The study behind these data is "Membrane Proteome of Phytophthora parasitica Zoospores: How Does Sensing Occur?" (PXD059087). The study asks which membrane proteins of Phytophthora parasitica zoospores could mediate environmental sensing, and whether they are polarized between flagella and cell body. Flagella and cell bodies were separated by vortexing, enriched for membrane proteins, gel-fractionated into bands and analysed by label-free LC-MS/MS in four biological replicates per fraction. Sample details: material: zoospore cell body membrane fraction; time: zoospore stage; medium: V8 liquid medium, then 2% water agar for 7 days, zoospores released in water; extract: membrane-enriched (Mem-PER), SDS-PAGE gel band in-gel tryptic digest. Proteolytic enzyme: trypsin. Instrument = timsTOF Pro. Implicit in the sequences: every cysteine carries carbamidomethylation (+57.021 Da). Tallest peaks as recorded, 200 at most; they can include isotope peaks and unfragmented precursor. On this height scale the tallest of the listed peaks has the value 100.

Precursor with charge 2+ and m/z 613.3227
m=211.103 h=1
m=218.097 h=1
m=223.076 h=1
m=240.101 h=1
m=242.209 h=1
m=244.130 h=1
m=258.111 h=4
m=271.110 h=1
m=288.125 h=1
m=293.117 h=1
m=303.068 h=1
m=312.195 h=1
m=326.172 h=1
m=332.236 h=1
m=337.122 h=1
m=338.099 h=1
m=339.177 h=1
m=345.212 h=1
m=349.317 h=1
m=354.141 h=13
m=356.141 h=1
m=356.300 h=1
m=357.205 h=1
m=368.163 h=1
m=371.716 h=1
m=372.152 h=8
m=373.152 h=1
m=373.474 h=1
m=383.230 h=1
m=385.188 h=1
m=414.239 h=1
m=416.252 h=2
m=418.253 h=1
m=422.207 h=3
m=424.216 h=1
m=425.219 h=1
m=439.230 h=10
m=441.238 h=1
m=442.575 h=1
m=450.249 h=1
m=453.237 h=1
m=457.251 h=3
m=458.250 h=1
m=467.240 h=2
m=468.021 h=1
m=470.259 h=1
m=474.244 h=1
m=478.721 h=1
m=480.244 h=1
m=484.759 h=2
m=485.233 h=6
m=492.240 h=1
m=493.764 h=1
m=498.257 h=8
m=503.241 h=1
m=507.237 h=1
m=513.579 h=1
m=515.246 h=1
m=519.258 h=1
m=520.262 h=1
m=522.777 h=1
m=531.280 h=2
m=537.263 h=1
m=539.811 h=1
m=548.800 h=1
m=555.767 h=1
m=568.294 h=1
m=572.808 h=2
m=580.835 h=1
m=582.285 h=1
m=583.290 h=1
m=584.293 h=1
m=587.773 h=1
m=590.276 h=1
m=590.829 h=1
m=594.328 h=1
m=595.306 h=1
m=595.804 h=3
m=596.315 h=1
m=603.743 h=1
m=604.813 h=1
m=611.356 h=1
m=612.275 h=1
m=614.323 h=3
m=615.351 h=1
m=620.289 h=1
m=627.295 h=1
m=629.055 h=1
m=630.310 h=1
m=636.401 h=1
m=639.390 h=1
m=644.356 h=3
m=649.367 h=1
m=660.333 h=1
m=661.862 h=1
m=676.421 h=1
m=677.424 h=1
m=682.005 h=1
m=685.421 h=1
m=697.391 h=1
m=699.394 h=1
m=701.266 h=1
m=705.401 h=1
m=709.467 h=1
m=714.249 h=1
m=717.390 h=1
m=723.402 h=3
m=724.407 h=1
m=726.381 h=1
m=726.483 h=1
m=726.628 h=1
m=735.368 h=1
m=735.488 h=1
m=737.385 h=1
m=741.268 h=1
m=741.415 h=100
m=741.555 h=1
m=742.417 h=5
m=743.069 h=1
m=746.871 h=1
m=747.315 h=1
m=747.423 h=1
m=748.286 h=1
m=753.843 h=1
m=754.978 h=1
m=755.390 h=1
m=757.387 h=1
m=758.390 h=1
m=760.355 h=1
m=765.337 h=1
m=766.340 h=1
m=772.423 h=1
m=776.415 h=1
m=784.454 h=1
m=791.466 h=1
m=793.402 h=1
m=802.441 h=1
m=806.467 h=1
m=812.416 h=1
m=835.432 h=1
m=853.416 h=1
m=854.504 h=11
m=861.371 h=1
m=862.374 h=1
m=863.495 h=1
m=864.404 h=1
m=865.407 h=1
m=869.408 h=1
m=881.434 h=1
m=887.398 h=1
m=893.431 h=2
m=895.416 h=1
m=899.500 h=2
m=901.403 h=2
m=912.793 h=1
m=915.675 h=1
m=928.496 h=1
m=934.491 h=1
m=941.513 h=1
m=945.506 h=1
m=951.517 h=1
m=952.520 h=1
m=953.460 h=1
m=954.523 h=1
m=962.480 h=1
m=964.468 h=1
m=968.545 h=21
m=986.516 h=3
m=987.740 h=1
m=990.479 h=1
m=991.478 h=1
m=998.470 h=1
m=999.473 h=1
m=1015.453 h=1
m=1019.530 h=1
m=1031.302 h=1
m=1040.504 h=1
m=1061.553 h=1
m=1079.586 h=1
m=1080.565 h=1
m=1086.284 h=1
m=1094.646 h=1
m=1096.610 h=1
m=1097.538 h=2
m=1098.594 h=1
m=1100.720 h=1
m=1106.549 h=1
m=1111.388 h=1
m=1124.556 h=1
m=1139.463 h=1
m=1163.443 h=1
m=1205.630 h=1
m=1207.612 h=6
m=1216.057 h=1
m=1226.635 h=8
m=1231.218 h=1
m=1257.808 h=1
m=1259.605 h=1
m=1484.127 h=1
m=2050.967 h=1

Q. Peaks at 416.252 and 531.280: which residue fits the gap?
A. The gap comes to 115.028. The residue that fits is aspartate (D), residue mass 115.027.

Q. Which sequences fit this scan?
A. EQNIPIDATPK 99%

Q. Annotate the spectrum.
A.
m/z 240.101: b(2)-H2O
m/z 258.111: b(2)
m/z 326.172: int(PID)
m/z 345.212: y(3)
m/z 354.141: b(3)-H2O
m/z 372.152: b(3)
m/z 373.152: b(3) isotope
m/z 416.252: y(4)
m/z 485.233: b(4)
m/z 498.257: int(PIDAT)
m/z 531.280: y(5)
m/z 539.811: y(10)-H2O(2+)
m/z 548.800: y(10)(2+)
m/z 582.285: b(5)
m/z 604.813: parent-NH3(2+)
m/z 644.356: y(6)
m/z 723.402: y(7)-H2O
m/z 724.407: y(7)-H2O isotope
m/z 741.415: y(7)
m/z 742.417: y(7) isotope
m/z 854.504: y(8)
m/z 864.404: b(8)-NH3
m/z 865.407: b(8)-NH3 isotope
m/z 881.434: b(8)
m/z 951.517: y(9)-NH3
m/z 952.520: y(9)-NH3 isotope
m/z 964.468: b(9)-H2O
m/z 968.545: y(9)
m/z 1079.586: y(10)-NH3
m/z 1096.610: y(10)

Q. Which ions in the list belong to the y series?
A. y3, y4, y5, y6, y7, y8, y9 and y10.

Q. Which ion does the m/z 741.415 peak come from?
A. The peak at m/z 741.415 comes from y(7), that is, the last 7 residues (PIDATPK), charge 1+.

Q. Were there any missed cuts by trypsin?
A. Zero.